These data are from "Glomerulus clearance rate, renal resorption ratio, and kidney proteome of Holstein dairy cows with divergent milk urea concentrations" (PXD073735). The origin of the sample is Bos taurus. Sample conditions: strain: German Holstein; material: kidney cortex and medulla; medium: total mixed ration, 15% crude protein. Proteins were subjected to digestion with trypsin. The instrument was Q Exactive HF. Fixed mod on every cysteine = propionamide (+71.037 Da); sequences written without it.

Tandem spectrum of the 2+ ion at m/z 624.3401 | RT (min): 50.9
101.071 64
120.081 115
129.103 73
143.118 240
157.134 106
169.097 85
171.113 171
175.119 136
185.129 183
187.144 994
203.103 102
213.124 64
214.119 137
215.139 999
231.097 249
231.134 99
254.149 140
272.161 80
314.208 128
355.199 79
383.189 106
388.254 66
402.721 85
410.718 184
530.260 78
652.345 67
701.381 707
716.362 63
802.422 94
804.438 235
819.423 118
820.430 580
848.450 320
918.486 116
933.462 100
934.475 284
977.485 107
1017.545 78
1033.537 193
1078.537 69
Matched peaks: none made
Likeliest peptide: no peptide assigned
Measured neutral mass: 1246.666 Da